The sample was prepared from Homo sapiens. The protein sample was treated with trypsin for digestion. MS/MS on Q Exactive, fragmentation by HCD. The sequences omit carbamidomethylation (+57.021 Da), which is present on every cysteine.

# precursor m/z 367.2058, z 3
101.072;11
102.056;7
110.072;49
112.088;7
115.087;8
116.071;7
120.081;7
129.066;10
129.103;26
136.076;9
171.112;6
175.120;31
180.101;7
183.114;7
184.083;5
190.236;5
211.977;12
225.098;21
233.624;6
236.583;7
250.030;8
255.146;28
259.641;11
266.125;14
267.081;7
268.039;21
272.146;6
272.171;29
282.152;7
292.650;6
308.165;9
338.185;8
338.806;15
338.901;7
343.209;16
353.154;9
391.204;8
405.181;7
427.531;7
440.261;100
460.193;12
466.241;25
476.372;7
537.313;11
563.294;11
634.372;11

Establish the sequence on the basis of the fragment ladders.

The precursor's neutral mass is 1098.596 Da, given m/z 367.2058 and charge 3+.

From a start of water plus a proton (19.018), the y ions read from the C-terminal end:
y1 175.120: +156.102 = R
y2 272.171: +97.051 = P
y3 343.209: +71.038 = A
y4 440.261: +97.052 = P
y5 537.313: +97.052 = P
y6 634.372: +97.059 = P
Last y ion to MH+: 465.23 = a gap, left open

Stepping through the b ions from the N-terminus, beginning from a proton (1.007):
b 338.185: +337.178 = a gap, left open
b 466.241: +128.056 = Q
b 563.294: +97.053 = P

These singly charged ions give only part of the sequence: [gap 337.178]QPPPAPR.

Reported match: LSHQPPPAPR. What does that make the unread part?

337.178 Da is LSH, whose residues add up to 337.175.
The peptide's calculated mass is 1098.593 Da.

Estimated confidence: almost certain
Fragment annotation:
101.07 → Imm-Q
110.07 → Imm-H
112.09 → Imm-R-NH3
175.12 → y1
183.11 → b2-H2O
225.10 → internal-SH
233.62 → b4++
255.15 → y2-NH3
266.13 → internal-HQ
272.17 → y2
282.15 → b5++
338.19 → b3
343.21 → y3
353.15 → internal-SHQ
440.26 → y4
466.24 → b4
537.31 → y5
563.29 → b5
634.37 → y6